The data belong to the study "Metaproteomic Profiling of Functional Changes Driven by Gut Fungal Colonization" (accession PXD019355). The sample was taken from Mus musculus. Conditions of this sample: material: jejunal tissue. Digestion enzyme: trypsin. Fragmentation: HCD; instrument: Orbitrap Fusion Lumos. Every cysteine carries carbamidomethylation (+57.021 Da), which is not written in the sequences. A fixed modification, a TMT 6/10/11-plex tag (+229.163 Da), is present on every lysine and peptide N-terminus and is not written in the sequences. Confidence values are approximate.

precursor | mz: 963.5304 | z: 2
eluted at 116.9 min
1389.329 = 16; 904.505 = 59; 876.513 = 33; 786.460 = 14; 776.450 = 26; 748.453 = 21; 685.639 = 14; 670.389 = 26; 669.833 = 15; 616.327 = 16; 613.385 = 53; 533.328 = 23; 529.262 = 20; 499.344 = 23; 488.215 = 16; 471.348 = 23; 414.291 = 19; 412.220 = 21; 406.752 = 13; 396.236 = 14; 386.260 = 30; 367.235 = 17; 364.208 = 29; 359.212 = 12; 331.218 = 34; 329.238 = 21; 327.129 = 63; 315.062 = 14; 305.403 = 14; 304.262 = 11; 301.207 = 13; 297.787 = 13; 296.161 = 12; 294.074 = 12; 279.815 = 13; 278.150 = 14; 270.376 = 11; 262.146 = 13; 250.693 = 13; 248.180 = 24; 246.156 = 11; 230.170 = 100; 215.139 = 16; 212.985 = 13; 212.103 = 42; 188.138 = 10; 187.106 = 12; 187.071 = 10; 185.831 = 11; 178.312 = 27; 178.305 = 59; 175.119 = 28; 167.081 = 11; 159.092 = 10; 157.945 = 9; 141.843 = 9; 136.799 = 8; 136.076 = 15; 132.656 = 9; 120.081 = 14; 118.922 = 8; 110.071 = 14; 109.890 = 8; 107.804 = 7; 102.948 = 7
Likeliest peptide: VGINYQPPTVVPGGDLA - 70%
What each peak is: 529.262 (y6); 329.238 (b1); 386.260 (b2); 499.344 (b3); 613.385 (b4); 776.450 (b5); 904.505 (b6); 471.348 (a3); 748.453 (a5); 876.513 (a6); 212.103 (int(PGG)); 278.150 (int(PPT-H2O)); 296.161 (int(PPT)); 327.129 (int(PGGD)); 136.076 (immonium Y); 230.170 (intact tag)